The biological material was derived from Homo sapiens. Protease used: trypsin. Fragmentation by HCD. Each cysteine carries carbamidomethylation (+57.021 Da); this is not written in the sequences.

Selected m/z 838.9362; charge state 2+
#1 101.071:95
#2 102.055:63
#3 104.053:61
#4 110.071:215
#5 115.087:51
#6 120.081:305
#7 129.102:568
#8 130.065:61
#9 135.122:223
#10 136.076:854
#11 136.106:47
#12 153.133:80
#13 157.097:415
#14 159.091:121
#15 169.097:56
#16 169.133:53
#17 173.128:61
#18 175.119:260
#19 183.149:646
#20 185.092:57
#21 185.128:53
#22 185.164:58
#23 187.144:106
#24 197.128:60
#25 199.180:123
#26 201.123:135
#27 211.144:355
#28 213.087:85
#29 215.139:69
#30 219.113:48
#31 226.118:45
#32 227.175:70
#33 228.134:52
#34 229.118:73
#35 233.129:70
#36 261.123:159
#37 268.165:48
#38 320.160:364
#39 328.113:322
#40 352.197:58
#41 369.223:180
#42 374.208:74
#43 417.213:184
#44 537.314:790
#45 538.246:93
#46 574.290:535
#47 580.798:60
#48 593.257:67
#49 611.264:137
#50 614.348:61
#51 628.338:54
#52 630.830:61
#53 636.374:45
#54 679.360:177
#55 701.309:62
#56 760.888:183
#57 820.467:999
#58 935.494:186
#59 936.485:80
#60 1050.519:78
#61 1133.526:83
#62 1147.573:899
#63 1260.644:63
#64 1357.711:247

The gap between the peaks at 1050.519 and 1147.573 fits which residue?
The residue matching the gap of 97.054 is proline (P), residue mass 97.053.

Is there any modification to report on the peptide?
Yes: carbamylation on the N-terminus.

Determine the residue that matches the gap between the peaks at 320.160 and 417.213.
Gap 97.053: proline (P), residue mass 97.053.

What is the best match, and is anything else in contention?
(carb)-IYPLPDDPSVPAPPR
Probability correct: 99%

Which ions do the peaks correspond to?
[(820.467, "y8"), (1147.573, "y11"), (136.076, "immonium Y"), (537.314, "y5"), (183.149, "int(PL-28)"), (129.102, "a1"), (574.290, "y11^2"), (157.097, "b1"), (320.160, "b2"), (211.144, "int(PL)"), (328.113, "int(PDD)"), (175.119, "y1"), (1357.711, "y13"), (935.494, "y9"), (417.213, "b3"), (760.888, "y14^2"), (369.223, "y3"), (679.360, "y13^2"), (261.123, "int(YP)"), (611.264, "int(PDDPSV)"), (538.246, "int(PLPDD)"), (213.087, "int(PD)"), (1050.519, "y10"), (374.208, "int(YPL)"), (233.129, "int(YP-28)"), (630.830, "y12^2"), (197.128, "int(VP)"), (352.197, "y3-17"), (185.092, "int(PS)"), (169.097, "int(PA)"), (169.133, "int(VP-28)"), (268.165, "int(VPA)")]

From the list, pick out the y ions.
y1, y3, y5, y8, y9, y10, y11, y12, y13 and y14.